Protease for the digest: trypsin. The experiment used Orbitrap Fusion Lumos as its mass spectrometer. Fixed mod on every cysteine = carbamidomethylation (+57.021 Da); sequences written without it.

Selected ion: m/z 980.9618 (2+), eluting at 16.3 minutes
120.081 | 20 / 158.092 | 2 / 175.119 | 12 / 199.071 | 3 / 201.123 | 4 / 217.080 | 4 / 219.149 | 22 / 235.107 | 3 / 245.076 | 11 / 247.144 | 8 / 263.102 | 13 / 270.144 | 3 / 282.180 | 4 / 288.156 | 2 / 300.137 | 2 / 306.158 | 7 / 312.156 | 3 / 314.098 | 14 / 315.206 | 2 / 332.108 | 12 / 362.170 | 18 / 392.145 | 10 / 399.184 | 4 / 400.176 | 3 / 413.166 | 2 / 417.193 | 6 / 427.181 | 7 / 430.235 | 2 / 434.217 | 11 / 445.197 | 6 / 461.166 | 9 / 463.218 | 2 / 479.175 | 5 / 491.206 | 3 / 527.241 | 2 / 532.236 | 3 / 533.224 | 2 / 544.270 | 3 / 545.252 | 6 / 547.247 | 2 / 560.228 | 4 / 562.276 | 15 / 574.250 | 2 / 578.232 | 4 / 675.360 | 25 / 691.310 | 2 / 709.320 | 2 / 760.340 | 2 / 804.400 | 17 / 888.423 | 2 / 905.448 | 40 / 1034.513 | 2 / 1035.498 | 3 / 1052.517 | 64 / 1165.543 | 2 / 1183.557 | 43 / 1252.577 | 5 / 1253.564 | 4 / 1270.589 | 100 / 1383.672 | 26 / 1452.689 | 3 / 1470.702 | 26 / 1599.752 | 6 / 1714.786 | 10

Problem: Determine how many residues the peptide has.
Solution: It contains 16 residues.

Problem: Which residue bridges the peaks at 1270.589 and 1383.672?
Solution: The distance between the peaks is 113.083, which fits the residue mass of leucine or isoleucine (L/I), 113.084.

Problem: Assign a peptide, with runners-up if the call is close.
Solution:
- VFDESLSMFTELQQMR, 0.99

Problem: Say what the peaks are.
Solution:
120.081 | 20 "F immonium" / 158.092 | 2 "y1-NH3" / 175.119 | 12 "y1" / 199.071 | 3 "int(ES-H2O)" / 201.123 | 4 "int(SL)" / 217.080 | 4 "int(ES)" / 219.149 | 22 "a2" / 235.107 | 3 "int(FD-CO)" / 245.076 | 11 "int(DE)" / 247.144 | 8 "b2" / 263.102 | 13 "int(FD)" / 270.144 | 3 "int(SLS-H2O)" / 282.180 | 4 "n/a" / 288.156 | 2 "int(SLS)" / 300.137 | 2 "n/a" / 306.158 | 7 "y2" / 312.156 | 3 "n/a" / 314.098 | 14 "int(DES-H2O)" / 315.206 | 2 "n/a" / 332.108 | 12 "int(DES)" / 362.170 | 18 "b3" / 392.145 | 10 "int(FDE)" / 399.184 | 4 "n/a" / 400.176 | 3 "n/a" / 413.166 | 2 "n/a" / 417.193 | 6 "y3-NH3" / 427.181 | 7 "n/a" / 430.235 | 2 "n/a" / 434.217 | 11 "y3" / 445.197 | 6 "n/a" / 461.166 | 9 "n/a" / 463.218 | 2 "n/a" / 479.175 | 5 "int(FDES)" / 491.206 | 3 "n/a" / 527.241 | 2 "n/a" / 532.236 | 3 "n/a" / 533.224 | 2 "n/a" / 544.270 | 3 "n/a" / 545.252 | 6 "y4-NH3" / 547.247 | 2 "n/a" / 560.228 | 4 "b5-H2O" / 562.276 | 15 "y4" / 574.250 | 2 "n/a" / 578.232 | 4 "n/a" / 675.360 | 25 "y5" / 691.310 | 2 "n/a" / 709.320 | 2 "n/a" / 760.340 | 2 "n/a" / 804.400 | 17 "y6" / 888.423 | 2 "y7-NH3" / 905.448 | 40 "y7" / 1034.513 | 2 "y8-H2O" / 1035.498 | 3 "y8-NH3" / 1052.517 | 64 "y8" / 1165.543 | 2 "y9-H2O" / 1183.557 | 43 "y9" / 1252.577 | 5 "y10-H2O" / 1253.564 | 4 "y10-NH3" / 1270.589 | 100 "y10" / 1383.672 | 26 "y11" / 1452.689 | 3 "y12-H2O" / 1470.702 | 26 "y12" / 1599.752 | 6 "y13" / 1714.786 | 10 "y14"

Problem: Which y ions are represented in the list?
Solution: y1, y2, y3, y4, y5, y6, y7, y8, y9, y10, y11, y12, y13 and y14.